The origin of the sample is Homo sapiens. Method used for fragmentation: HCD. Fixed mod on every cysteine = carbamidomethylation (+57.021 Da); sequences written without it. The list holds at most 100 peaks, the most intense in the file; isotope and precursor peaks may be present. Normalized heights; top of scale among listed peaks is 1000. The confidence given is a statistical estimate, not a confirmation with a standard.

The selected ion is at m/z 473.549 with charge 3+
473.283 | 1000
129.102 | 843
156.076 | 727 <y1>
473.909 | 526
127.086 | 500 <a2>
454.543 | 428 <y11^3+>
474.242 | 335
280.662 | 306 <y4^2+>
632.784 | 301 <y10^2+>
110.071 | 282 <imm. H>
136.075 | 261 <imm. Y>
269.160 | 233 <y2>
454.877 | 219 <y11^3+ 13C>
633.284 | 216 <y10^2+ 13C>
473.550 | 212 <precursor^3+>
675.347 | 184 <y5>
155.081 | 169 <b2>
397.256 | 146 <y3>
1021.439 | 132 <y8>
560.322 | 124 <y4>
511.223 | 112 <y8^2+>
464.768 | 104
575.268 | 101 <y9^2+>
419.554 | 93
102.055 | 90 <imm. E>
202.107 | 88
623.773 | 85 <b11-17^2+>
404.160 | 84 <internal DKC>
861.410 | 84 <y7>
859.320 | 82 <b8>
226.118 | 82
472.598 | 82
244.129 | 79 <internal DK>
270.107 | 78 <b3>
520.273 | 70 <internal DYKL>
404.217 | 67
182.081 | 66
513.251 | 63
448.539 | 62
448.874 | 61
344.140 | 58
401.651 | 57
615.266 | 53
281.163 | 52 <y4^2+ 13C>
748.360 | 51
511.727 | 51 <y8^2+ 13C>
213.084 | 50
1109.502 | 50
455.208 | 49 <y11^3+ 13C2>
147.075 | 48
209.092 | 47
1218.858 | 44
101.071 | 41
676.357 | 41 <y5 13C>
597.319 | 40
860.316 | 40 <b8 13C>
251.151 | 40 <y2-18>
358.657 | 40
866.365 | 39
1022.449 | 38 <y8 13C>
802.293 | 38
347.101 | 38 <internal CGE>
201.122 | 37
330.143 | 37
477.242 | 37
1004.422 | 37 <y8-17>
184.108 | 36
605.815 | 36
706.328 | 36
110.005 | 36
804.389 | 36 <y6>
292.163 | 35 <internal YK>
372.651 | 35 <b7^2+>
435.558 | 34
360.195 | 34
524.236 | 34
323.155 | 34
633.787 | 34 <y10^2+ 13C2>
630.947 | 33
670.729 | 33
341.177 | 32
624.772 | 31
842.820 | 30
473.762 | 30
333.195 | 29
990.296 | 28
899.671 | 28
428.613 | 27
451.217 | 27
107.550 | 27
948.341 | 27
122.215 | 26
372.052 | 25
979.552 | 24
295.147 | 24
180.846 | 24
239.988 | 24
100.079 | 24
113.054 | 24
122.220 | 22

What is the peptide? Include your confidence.
1. GPDKCGEDYKLH, 99%